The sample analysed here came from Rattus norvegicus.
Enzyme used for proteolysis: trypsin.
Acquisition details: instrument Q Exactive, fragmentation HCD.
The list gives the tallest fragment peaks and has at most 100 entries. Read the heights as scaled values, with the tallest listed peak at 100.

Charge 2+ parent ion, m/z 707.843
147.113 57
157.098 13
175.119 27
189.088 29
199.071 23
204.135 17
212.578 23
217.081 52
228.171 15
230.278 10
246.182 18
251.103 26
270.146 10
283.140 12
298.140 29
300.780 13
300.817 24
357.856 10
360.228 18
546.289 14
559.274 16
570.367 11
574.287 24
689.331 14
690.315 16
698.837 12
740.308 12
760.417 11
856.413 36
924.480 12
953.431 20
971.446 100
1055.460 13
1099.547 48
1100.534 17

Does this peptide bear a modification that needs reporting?
Nope.

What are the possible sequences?
DTVKDFYGENVK
Confidence in the match: probable

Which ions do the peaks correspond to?
y1: 147.113
y2: 246.182
y3: 360.228
y5: 546.289
y7: 856.413
y8: 971.446
y9: 1099.547
b2: 217.081
b5: 559.274
b9: 1055.460
y2-H2O: 228.171
y8-H2O: 953.431
b2-H2O: 199.071
b3-H2O: 298.140
a2: 189.088
parent-H2O^2: 698.837

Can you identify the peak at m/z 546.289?
At m/z 546.289: y5, corresponding to the last 5 residues (GENVK), charge 1+.

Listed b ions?
b2, b5 and b9.